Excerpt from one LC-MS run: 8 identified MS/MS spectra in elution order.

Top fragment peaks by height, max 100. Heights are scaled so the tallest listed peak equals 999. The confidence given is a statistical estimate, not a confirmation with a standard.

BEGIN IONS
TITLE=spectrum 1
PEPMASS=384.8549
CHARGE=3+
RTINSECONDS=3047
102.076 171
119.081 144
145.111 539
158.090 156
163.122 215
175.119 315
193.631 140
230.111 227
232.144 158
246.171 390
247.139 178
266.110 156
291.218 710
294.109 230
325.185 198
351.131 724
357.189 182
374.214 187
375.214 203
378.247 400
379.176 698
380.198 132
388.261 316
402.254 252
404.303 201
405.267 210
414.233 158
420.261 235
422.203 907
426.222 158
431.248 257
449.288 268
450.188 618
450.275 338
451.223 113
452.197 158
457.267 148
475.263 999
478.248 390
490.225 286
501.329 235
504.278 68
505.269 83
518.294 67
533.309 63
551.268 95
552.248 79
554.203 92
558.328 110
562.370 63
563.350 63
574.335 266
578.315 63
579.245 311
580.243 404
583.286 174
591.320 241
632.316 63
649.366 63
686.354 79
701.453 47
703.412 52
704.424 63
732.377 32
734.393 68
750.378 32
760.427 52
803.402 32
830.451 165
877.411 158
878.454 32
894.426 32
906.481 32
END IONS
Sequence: [+144.1021]-C[+45.9877]GVEVTQAR
Assignment confidence: 99%
Next best: none found
Peak assignments:
| m/z | ion |
|---|---|
| 145.111 | tag ion |
| 158.090 | y1-NH3 |
| 175.119 | y1 |
| 266.110 | a1 |
| 294.109 | b1 |
| 351.131 | b2 |
| 357.189 | y3-NH3 |
| 374.214 | y3 |
| 379.176 | prec-NH3+++ |
| 422.203 | a3 |
| 450.188 | b3 |
| 475.263 | y4 |
| 574.335 | y5 |
| 579.245 | b4 |
| 686.354 | y6-NH3 |

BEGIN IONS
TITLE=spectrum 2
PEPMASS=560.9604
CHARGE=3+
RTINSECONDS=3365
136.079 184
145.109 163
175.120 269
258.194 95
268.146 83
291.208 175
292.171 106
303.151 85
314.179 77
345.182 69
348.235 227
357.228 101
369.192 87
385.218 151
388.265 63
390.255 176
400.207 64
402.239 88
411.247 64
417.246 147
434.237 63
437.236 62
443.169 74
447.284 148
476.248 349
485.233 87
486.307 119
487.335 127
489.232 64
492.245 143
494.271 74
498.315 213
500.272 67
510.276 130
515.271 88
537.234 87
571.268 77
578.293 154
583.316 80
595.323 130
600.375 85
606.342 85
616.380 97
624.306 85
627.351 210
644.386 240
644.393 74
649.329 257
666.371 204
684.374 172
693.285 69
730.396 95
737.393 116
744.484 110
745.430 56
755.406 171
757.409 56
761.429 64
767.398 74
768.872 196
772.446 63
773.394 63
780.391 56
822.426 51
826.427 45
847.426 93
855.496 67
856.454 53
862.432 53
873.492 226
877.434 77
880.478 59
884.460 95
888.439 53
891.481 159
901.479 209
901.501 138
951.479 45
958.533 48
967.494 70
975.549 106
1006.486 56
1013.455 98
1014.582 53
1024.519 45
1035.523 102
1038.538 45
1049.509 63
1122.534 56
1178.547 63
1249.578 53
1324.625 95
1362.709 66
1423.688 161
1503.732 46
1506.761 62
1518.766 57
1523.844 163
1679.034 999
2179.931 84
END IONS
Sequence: [+144.1021]-IVEEDSYQRIER
Assignment confidence: 99%
Next best: none found
Peak assignments:
| m/z | ion |
|---|---|
| 145.109 | tag ion |
| 175.120 | y1 |
| 258.194 | b1 |
| 417.246 | y3 |
| 486.307 | b3 |
| 624.306 | b9-NH3++ |
| 1049.509 | y8-NH3 |
| 1178.547 | y9-NH3 |
| 1324.625 | y10 |
| 1423.688 | y11 |
| 1506.761 | b11 |

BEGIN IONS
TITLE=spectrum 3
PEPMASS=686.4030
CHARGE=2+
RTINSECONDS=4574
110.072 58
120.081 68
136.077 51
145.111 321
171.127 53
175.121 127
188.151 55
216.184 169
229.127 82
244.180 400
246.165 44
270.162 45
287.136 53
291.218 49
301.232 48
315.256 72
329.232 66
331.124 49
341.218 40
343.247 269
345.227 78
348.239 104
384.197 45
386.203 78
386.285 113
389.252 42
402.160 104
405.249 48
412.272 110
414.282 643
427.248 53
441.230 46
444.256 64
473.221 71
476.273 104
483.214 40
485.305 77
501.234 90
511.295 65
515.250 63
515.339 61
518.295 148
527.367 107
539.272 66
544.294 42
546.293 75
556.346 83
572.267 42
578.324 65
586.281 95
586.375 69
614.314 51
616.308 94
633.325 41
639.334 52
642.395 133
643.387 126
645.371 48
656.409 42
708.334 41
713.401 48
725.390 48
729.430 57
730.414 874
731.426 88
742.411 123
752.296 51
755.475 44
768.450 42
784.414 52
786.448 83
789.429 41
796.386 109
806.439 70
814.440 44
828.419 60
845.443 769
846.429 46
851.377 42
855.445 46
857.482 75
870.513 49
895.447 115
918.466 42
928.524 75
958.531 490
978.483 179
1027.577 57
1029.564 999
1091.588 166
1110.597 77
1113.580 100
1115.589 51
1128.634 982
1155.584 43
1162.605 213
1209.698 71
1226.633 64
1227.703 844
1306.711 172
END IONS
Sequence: [+144.1021]-VVAIDSGAAVVAR
Assignment confidence: 99%
Next best: none found
Peak assignments:
| m/z | ion |
|---|---|
| 145.111 | tag ion |
| 175.121 | y1 |
| 216.184 | a1 |
| 229.127 | y2-NH3 |
| 244.180 | b1 |
| 287.136 | int(SGAA) |
| 315.256 | a2 |
| 331.124 | int(DSGA) |
| 341.218 | int(AAVV) |
| 343.247 | b2 |
| 345.227 | y3 |
| 386.285 | a3 |
| 414.282 | b3 |
| 515.339 | y5 |
| 527.367 | b4 |
| 586.375 | y6 |
| 642.395 | b5 |
| 643.387 | y7 |
| 713.401 | y8-NH3 |
| 729.430 | b6 |
| 730.414 | y8 |
| 768.450 | b7-H2O |
| 786.448 | b7 |
| 828.419 | y9-NH3 |
| 845.443 | y9 |
| 857.482 | b8 |
| 928.524 | b9 |
| 958.531 | y10 |
| 1027.577 | b10 |
| 1029.564 | y11 |
| 1128.634 | y12 |

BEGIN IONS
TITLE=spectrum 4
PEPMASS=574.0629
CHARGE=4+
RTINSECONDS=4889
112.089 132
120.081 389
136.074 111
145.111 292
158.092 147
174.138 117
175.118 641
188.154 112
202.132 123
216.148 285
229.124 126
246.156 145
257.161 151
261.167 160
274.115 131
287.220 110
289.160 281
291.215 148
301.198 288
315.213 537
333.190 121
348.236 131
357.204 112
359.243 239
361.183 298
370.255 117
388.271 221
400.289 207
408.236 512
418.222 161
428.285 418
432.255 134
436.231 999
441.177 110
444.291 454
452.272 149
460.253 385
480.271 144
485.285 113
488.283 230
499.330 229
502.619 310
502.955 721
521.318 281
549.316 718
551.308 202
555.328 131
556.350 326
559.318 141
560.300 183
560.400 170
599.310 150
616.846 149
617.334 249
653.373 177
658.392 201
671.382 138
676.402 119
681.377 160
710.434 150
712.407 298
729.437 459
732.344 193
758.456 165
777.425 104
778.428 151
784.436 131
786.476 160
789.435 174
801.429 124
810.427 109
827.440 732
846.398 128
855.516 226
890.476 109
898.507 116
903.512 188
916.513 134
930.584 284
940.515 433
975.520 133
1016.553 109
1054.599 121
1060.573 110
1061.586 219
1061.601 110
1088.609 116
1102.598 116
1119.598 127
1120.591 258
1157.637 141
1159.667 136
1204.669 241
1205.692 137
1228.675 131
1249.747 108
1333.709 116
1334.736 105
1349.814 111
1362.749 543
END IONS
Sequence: [+144.1021]-SEVVVK[+144.1021]PSYGLNDEEIAR
Assignment confidence: 99%
Next best: none found
Peak assignments:
| m/z | ion |
|---|---|
| 136.074 | imm. Y |
| 145.111 | tag ion |
| 158.092 | y1-NH3 |
| 175.118 | y1 |
| 246.156 | y2 |
| 333.190 | a2 |
| 359.243 | y3 |
| 361.183 | b2 |
| 432.255 | a3 |
| 460.253 | b3 |
| 488.283 | y4 |
| 549.316 | b8-NH3++ |
| 559.318 | b4 |
| 599.310 | y5-H2O |
| 617.334 | y5 |
| 658.392 | b5 |
| 732.344 | y6 |
| 846.398 | y7 |
| 930.584 | b6 |
| 1334.736 | b10 |

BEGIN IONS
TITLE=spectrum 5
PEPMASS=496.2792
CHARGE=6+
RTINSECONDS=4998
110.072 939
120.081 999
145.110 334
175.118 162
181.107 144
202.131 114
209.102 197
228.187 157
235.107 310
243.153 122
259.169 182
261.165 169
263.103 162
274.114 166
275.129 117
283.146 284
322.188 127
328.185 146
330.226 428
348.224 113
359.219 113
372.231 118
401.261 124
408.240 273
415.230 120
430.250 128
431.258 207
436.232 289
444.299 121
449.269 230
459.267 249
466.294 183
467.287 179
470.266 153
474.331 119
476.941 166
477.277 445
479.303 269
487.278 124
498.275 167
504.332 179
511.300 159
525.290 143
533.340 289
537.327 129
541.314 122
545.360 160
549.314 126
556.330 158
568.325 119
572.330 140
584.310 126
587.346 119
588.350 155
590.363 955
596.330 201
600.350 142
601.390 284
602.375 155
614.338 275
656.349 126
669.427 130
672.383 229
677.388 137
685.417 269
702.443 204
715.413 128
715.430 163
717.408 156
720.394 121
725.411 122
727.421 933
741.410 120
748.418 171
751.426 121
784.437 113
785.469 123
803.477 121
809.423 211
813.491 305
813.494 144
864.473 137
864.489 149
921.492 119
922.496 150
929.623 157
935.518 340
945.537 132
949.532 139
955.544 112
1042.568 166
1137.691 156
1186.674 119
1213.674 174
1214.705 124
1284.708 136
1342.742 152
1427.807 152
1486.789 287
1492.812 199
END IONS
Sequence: [+144.1021]-GK[+144.1021]AGM[+15.9949]K[+144.1021]PTSEGVADFLAHHGK[+144.1021]EL
Assignment confidence: 90%
Next best: none found
Peak assignments:
| m/z | ion |
|---|---|
| 110.072 | imm. H |
| 120.081 | imm. F |
| 145.110 | tag ion |
| 202.131 | b1 |
| 322.188 | int(LAH) |
| 401.261 | int(K[+144.1021]AG) |
| 459.267 | int(GK[+144.1021]E) |
| 467.287 | int(HGK[+144.1021]) |
| 474.331 | b2 |
| 498.275 | b11+++ |
| 533.340 | y3 |
| 545.360 | b3 |
| 590.363 | y4 |
| 596.330 | int(HGK[+144.1021]E) |
| 727.421 | y5 |
| 864.489 | y6 |
| 935.518 | y7 |
| 1492.812 | b11 |

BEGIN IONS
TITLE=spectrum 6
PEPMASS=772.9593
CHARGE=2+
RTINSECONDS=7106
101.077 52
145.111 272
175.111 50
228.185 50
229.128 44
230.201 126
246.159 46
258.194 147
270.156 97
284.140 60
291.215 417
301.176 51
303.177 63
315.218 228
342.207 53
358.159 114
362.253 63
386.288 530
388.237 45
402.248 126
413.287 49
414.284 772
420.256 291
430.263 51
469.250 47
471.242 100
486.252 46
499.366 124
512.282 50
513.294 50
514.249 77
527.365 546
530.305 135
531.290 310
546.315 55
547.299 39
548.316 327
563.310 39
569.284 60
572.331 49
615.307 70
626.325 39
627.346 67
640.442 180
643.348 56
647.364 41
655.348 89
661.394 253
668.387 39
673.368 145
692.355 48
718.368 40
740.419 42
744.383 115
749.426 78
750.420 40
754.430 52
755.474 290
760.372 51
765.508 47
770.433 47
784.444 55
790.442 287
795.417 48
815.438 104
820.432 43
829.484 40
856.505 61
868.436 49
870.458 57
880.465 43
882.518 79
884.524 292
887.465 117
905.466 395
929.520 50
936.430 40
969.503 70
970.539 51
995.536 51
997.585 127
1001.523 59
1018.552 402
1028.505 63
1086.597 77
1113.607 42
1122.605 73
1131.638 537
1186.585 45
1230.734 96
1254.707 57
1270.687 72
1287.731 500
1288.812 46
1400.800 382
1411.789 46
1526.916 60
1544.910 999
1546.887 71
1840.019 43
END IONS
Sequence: [+144.1021]-IGVLIDEIQEK[+144.1021]
Assignment confidence: 99%
Next best: none found
Peak assignments:
| m/z | ion |
|---|---|
| 145.111 | tag ion |
| 230.201 | a1 |
| 258.194 | b1 |
| 291.215 | y1 |
| 315.218 | b2 |
| 358.159 | int(IDE) |
| 386.288 | a3 |
| 402.248 | y2-H2O |
| 414.284 | b3 |
| 420.256 | y2 |
| 471.242 | int(LIDE) |
| 527.365 | b4 |
| 530.305 | y3-H2O |
| 531.290 | y3-NH3 |
| 548.316 | y3 |
| 640.442 | b5 |
| 661.394 | y4 |
| 755.474 | b6 |
| 790.442 | y5 |
| 884.524 | b7 |
| 887.465 | y6-H2O |
| 905.466 | y6 |
| 997.585 | b8 |
| 1001.523 | y7-NH3 |
| 1018.552 | y7 |
| 1113.607 | y8-H2O |
| 1131.638 | y8 |
| 1254.707 | b10 |
| 1270.687 | y10-NH3 |
| 1287.731 | y10 |
| 1544.910 | prec |

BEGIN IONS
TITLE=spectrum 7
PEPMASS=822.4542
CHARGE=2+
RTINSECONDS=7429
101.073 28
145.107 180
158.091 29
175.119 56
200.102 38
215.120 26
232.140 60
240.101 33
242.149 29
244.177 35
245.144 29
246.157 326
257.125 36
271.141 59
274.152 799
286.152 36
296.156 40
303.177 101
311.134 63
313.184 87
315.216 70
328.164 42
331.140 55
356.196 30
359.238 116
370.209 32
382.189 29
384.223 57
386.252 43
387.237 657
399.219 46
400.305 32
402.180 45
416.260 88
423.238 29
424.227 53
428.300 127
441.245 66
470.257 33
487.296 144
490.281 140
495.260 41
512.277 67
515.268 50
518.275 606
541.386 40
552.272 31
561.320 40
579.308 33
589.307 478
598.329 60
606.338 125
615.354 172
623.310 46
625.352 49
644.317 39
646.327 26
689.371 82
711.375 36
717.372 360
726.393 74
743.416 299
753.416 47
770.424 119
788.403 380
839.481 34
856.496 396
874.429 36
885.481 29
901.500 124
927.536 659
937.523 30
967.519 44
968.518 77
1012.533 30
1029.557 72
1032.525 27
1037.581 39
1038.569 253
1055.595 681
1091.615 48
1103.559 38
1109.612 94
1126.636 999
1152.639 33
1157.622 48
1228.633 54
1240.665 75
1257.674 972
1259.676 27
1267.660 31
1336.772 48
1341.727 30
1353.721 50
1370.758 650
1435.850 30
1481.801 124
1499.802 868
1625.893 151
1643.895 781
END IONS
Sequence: [+144.1021]-EIMAQALQQALAGR
Assignment confidence: 99%
Next best: none found
Peak assignments:
| m/z | ion |
|---|---|
| 158.091 | y1-NH3 |
| 175.119 | y1 |
| 200.102 | int(AQ) |
| 232.140 | y2 |
| 242.149 | int(LQ) |
| 246.157 | a1 |
| 257.125 | int(QQ) |
| 271.141 | int(AQA) |
| 274.152 | b1 |
| 286.152 | y3-NH3 |
| 303.177 | y3 |
| 328.164 | int(QQA) |
| 359.238 | a2 |
| 370.209 | int(LQQ) |
| 384.223 | int(AQAL) |
| 387.237 | b2 |
| 402.180 | int(MAQA) |
| 416.260 | y4 |
| 441.245 | int(QALQ) |
| 487.296 | y5 |
| 490.281 | a3 |
| 518.275 | b3 |
| 561.320 | a4 |
| 589.307 | b4 |
| 598.329 | y6-NH3 |
| 615.354 | y6 |
| 717.372 | b5 |
| 726.393 | y7-NH3 |
| 743.416 | y7 |
| 788.403 | b6 |
| 839.481 | y8-NH3 |
| 856.496 | y8 |
| 901.500 | b7 |
| 927.536 | y9 |
| 1012.533 | b8-NH3 |
| 1029.557 | b8 |
| 1038.569 | y10-NH3 |
| 1055.595 | y10 |
| 1109.612 | y11-NH3 |
| 1126.636 | y11 |
| 1157.622 | b9 |
| 1228.633 | b10 |
| 1240.665 | y12-NH3 |
| 1257.674 | y12 |
| 1341.727 | b11 |
| 1353.721 | y13-NH3 |
| 1370.758 | y13 |
| 1643.895 | prec |

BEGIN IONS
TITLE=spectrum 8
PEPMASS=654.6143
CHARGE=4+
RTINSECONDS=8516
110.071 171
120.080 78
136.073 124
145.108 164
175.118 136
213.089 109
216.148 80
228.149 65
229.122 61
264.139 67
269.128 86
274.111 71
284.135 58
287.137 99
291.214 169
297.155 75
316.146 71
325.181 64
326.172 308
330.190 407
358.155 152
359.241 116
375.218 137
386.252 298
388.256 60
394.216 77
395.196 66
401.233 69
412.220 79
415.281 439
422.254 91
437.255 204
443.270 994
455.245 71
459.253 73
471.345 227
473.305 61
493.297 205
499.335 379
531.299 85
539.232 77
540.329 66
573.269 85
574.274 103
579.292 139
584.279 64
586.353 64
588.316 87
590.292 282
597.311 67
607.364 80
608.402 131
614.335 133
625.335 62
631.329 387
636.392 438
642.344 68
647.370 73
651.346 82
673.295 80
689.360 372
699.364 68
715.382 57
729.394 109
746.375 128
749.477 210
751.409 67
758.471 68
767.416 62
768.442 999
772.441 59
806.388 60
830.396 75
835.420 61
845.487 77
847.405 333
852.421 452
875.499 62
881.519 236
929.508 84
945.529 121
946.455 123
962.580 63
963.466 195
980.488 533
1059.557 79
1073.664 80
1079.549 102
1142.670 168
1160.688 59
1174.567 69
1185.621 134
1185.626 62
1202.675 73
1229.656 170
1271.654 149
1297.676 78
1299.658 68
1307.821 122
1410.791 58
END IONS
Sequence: [+144.1021]-LAGIHLPVQSAIPDLVTDGYHVR
Assignment confidence: 99%
Next best: none found
Peak assignments:
| m/z | ion |
|---|---|
| 110.071 | imm. H |
| 145.108 | tag ion |
| 175.118 | y1 |
| 287.137 | int(QSA) |
| 326.172 | int(IPD) |
| 386.252 | b3 |
| 394.216 | y3-NH3 |
| 412.220 | int(PVQS) |
| 473.305 | b8++ |
| 499.335 | b4 |
| 607.364 | b11-H2O++ |
| 608.402 | a5 |
| 631.329 | y5 |
| 636.392 | b5 |
| 749.477 | b6 |
| 847.405 | y7 |
| 1059.557 | y9 |
| 1073.664 | b9 |
| 1142.670 | b10-H2O |
| 1160.688 | b10 |
Looks chimeric with: [+144.1021]-ANLPLDLVQYVNTAER [z=3] - b2 330.190, b3 443.270, b4 540.329, y5 590.292, y6 689.360, y7 852.421, b7 881.519, y9 1079.549

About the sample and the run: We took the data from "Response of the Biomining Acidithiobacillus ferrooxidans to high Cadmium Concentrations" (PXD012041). The sample was obtained from Acidithiobacillus ferrooxidans ATCC 53993. Sample conditions: strain: ATCC 53993; material: cells; itraq mix: control (114), adapted to 100 mM CdSO4 (115), 60 min shock in 75 mM CdSO4 (116). The protease used was trypsin. Analysis was carried out on TripleTOF 5600.